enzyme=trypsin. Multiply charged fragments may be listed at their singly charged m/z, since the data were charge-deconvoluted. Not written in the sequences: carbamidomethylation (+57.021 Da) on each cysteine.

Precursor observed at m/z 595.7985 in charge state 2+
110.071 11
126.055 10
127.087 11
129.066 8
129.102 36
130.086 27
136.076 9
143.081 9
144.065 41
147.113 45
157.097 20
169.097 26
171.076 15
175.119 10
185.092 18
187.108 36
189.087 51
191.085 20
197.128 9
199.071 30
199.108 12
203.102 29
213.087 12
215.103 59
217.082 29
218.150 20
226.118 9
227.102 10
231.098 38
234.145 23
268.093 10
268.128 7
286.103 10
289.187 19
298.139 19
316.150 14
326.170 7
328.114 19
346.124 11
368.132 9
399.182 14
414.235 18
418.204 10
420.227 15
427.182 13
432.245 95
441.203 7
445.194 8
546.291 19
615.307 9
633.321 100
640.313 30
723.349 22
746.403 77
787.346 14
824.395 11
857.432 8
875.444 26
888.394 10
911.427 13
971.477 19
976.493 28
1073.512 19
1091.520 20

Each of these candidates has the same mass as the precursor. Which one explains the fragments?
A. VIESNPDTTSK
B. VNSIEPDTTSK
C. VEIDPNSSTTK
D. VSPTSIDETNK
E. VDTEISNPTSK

E, VDTEISNPTSK.

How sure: very strong
What each peak is:
* 147.113 = y1
* 234.145 = y2
* 432.245 = y4
* 546.291 = y5
* 633.321 = y6
* 746.403 = y7
* 875.444 = y8
* 976.493 = y9
* 1091.520 = y10
* 215.103 = b2
* 316.150 = b3
* 445.194 = b4
* 129.102 = y1-H2O
* 130.086 = y1-NH3
* 414.235 = y4-H2O
* 615.307 = y6-H2O
* 857.432 = y8-H2O
* 1073.512 = y10-H2O
* 298.139 = b3-H2O
* 427.182 = b4-H2O
* 187.108 = a2
* 171.076 = int TS-H2O
* 189.087 = int TS
* 199.071 = int DT-H2O
* 199.108 = int PT
* 203.102 = int TE-CO
* 213.087 = int TE-H2O
* 217.082 = int DT
* 231.098 = int TE
* 328.114 = int DTE-H2O
* 346.124 = int DTE